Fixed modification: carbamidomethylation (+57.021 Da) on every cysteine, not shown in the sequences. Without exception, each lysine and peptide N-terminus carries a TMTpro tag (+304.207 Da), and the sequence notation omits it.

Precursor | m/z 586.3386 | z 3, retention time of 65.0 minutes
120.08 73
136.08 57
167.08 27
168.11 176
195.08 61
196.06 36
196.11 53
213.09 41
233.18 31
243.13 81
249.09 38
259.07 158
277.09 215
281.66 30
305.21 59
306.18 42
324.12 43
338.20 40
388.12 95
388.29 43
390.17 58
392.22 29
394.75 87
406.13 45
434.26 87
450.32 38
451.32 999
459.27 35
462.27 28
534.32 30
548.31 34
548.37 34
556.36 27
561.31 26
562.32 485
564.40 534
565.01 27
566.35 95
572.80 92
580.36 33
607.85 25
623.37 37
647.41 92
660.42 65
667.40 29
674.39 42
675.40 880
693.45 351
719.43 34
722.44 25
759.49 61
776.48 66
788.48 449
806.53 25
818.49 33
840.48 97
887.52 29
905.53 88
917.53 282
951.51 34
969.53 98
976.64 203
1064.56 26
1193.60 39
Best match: EQIIEM(+15.99)ELK (prob. 99%)
Modifications: oxidation on M6 | Elemental formula: C65[13C]14H135N13[15N]4O24S | Theoretical neutral mass: 1755.9938 Da | Bonds covered: 8 of 8 | From protein: Stalled ribosome sensor GCN1 (Gcn1, E9PVA8) | Position in protein: 803-811 | Species: Mus musculus | Residues the ladder does not order: none
Peak assignments: 451.32 y1 | 564.40 y2 | 693.45 y3 | 840.48 y4 | 969.53 y5 | 434.26 b1 | 562.32 b2 | 675.40 b3 | 788.48 b4 | 917.53 b5 | 1064.56 b6 | 1193.60 b7 | 776.48 y4-64 | 905.53 y5-64 | 951.51 y5-18 | 534.32 a2 | 647.41 a3 | 565.01 p-64^3+ | 243.13 int. IE | 249.09 int. EM(+15.99)-28 | 259.07 int. EM(+15.99)-18 | 277.09 int. EM(+15.99) | 388.12 int. EM(+15.99)E-18 | 390.17 int. IEM(+15.99) | 406.13 int. EM(+15.99)E | 305.21 intact tag

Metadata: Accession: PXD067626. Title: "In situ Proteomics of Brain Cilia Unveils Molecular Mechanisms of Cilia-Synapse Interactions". Organism of origin: Mus musculus. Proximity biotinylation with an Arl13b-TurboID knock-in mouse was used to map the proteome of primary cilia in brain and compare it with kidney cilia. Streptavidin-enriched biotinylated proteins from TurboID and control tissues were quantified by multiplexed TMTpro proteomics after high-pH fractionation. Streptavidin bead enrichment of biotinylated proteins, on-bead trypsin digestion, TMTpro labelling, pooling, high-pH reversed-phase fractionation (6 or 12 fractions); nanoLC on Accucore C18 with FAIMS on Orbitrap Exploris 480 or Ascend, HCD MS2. Sample details: extract: streptavidin-enriched biotinylated proteins; fraction: fraction 5. The proteins had been digested by trypsin. Fragmented by HCD.